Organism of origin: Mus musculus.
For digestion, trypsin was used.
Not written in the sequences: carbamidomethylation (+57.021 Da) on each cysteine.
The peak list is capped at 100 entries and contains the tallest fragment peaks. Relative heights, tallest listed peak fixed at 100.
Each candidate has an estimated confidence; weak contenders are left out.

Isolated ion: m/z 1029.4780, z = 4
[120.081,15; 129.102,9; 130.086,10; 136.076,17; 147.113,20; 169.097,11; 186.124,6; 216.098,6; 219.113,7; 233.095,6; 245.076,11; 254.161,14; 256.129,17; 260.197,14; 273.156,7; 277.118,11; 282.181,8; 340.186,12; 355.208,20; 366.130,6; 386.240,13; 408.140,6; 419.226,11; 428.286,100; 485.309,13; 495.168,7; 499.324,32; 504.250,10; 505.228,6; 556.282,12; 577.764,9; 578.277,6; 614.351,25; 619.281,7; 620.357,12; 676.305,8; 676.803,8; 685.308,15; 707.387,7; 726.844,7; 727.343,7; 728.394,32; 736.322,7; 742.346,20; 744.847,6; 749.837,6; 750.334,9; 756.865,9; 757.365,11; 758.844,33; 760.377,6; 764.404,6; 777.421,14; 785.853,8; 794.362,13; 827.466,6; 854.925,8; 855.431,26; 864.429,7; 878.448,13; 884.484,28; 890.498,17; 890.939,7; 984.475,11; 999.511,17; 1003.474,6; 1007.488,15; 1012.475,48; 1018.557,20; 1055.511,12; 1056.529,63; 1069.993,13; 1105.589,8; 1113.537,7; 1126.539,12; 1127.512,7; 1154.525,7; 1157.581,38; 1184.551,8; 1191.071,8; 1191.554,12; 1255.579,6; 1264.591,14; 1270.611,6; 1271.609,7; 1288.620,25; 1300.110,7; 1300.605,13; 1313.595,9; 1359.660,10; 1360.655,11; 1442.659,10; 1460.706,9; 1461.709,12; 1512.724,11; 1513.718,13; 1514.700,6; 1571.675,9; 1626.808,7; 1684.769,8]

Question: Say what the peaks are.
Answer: 120.081 imm F, 129.102 y1-18, 130.086 y1-17, 147.113 y1, 216.098 internal-ASG, 254.161 b2, 256.129 internal-PAS, 340.186 internal-PLE, 355.208 b3, 419.226 y5, 504.250 b10^2, 505.228 internal-FELD, 556.282 y6, 577.764 b11^2, 619.281 b12-18^2, 620.357 b6, 676.305 b13-18^2, 676.803 b13-17^2, 685.308 b13^2, 707.387 b7, 742.346 y8, 749.837 b14-18^2, 750.334 b14-17^2, 758.844 b14^2, 764.404 b8, 785.853 b15-17^2, 794.362 b15^2, 855.431 y9, 878.448 b9, 984.475 y10, 1003.474 y19-18^2, 1007.488 b10, 1012.475 y19^2, 1055.511 y11, 1069.993 y20^2, 1126.539 y21^2, 1154.525 b11, 1184.551 y12, 1255.579 b12, 1264.591 y23^2, 1300.110 y24^2, 1300.605 y24^2 M+1, 1313.595 y13, 1571.675 y15, 1684.769 y16

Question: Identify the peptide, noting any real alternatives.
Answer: RPTPPASGNEM(ox)TNFAFELDPLELEEEEAELGEHGGSAK - confident, 99%

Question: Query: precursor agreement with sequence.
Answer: theoretical_mz=1029.4760; error=+1.9 ppm.